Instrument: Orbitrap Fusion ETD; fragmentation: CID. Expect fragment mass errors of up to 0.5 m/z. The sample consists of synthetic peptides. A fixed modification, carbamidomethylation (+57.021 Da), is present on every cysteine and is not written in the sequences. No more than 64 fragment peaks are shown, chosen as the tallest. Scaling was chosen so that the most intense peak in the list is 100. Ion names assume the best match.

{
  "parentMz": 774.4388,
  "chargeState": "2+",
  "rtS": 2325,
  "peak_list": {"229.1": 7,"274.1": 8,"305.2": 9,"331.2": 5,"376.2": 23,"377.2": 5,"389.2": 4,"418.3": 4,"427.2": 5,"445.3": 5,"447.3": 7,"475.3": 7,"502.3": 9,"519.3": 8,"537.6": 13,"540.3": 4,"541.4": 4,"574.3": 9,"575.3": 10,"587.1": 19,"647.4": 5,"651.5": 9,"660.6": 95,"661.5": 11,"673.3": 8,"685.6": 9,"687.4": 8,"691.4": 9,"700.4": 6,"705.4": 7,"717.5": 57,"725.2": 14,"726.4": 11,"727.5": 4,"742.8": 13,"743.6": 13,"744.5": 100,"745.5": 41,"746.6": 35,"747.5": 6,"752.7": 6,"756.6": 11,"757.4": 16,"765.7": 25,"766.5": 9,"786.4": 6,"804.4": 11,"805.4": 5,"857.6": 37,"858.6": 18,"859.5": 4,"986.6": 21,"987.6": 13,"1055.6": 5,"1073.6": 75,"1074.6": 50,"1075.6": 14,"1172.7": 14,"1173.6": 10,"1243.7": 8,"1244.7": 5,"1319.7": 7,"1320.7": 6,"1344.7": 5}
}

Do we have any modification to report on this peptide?
No, there is none to report.

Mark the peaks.
305.2 y3, 418.3 y4, 519.3 y5, 647.4 y6, 744.5 y7, 857.6 y8, 986.6 y9, 1073.6 y10, 537.6 y10^2, 1172.7 y11, 587.1 y11^2, 1319.7 y12, 660.6 y12^2, 725.2 y13^2, 229.1 b2, 376.2 b3, 475.3 b4, 691.4 b6, 804.4 b7, 1243.7 b11, 1344.7 b12, 502.3 y5-NH3, 1055.6 y10-H2O, 651.5 y12-H2O^2, 673.3 b6-H2O, 786.4 b7-H2O, 447.3 a4, 765.7 p-H2O^2, 377.2 b3 iso1, 745.5 y7 iso1, 805.4 b7 iso1, 858.6 y8 iso1, 987.6 y9 iso1, 1074.6 y10 iso1, 1173.6 y11 iso1, 1244.7 b11 iso1, 1320.7 y12 iso1

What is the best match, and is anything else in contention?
{"VEFVSELPKTITGK": 0.99}